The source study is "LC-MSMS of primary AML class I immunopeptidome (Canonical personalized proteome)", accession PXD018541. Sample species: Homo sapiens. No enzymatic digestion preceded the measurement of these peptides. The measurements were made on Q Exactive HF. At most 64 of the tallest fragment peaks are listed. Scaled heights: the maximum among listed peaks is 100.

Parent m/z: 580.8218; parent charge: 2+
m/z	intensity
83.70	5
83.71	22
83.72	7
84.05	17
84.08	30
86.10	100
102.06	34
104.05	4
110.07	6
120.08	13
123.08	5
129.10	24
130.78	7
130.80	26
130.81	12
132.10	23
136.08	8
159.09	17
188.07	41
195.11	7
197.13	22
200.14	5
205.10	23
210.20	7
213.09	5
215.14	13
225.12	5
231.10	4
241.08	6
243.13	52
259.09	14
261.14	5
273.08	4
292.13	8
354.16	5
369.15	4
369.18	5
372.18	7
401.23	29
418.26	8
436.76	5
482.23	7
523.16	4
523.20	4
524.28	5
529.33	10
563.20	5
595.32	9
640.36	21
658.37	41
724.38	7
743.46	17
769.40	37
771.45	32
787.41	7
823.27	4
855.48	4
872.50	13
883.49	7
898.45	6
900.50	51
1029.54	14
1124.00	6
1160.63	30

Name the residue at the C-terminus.
Residue: leucine or isoleucine (L/I).

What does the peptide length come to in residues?
The peptide is 9 residues long.

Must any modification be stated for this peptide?
No modifications to list.

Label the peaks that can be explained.
132.10 = y1+ +I; 261.14 = y2+ +E; 401.23 = b3+ +RLM; 529.33 = b4+ +K; 658.37 = b5+ +E; 771.45 = b6+ +L; 900.50 = b7+ +E; 1029.54 = b8+ +E; 243.13 = y2-H2O+; 372.18 = y3-H2O+; 640.36 = b5-H2O+; 743.46 = a6+; 872.50 = a7+; 1160.63 = precursor+; 84.05 = immonium E-H2O; 84.08 = immonium K-NH3; 86.10 = immonium L/I; 102.06 = immonium E; 104.05 = immonium M

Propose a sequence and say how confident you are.
RLMKELEEI (almost certain, 99%)

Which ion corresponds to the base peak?
The peak at m/z 86.10 is assigned to immonium L/I, which represents the immonium ion of leucine or isoleucine.